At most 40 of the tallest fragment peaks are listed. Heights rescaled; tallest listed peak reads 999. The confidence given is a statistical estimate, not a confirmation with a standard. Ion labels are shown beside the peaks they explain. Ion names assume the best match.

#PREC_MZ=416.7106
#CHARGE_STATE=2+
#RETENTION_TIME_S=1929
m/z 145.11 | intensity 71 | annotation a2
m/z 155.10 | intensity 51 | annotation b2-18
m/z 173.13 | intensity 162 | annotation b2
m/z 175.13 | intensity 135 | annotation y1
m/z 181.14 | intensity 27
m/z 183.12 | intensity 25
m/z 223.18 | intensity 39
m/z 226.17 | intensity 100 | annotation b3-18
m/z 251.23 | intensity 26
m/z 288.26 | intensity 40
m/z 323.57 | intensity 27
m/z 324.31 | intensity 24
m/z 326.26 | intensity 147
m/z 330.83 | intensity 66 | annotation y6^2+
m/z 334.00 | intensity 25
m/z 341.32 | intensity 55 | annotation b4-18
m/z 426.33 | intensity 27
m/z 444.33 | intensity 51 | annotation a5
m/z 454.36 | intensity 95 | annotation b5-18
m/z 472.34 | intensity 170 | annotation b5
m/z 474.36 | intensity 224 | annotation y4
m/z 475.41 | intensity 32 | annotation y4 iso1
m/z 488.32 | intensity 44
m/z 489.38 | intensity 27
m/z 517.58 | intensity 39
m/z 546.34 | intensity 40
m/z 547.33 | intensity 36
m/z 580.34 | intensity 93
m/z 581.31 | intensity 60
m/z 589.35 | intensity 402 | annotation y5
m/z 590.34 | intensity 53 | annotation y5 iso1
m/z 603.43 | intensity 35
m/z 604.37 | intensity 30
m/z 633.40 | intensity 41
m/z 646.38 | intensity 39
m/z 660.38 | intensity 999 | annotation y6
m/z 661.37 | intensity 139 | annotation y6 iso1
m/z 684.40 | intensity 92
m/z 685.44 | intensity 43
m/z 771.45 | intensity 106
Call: ATADIGER [99%]
Calculated monoisotopic mass: 831.4086 Da
Precursor error: -2.4 ppm
Share of listed intensity explained: 71%
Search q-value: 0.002
Source protein: GntR family transcriptional regulator (B9G79_11780, A0A1Z3NDF8)
Position in protein: 211-218
Neutral mass: 831.407 Da

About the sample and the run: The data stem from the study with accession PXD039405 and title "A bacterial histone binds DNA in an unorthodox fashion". Sample details: organism: Bdellovibrio bacteriovorus; material: cells; extract: sucrose gradient top fraction (soluble cytosolic proteins); method: LTQ Orbitrap Velos, CID, 120 min stepped gradient. The peptides result from digestion with trypsin. Fragmentation = CID. Fragments were measured at unit resolution, so match them within 0.5 m/z.